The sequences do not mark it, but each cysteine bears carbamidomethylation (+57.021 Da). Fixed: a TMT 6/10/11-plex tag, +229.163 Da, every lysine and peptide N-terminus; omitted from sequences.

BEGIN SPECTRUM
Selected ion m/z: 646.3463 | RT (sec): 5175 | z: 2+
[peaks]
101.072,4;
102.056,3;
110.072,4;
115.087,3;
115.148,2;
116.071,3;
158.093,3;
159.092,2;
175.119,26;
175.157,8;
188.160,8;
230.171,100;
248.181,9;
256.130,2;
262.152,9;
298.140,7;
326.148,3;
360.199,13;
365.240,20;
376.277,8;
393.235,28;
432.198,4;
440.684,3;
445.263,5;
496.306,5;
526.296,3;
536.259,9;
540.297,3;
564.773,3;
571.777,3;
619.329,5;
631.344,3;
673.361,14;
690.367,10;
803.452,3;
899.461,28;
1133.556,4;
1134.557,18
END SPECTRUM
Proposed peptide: YPEALEQGR
ID confidence: 98%
Monoisotopic mass: 1290.6771 Da; Error: +0.7 ppm; Explained intensity: 68%; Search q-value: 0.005; Measured neutral mass: 1290.678 Da; Order not fixed by the main ion series: P2-E3, Q7-G8
Ion assignments: 101.072 imm(Q), 102.056 imm(E), 158.093 y1-NH3, 175.119 y1, 230.171 cleaved tag, 298.140 PEA internal, 360.199 y3, 365.240 a1, 393.235 b1, 619.329 b3, 673.361 y6, 690.367 b4, 803.452 b5, 899.461 y8

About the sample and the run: Digestion was done with trypsin. Spectrometer: Q Exactive HF.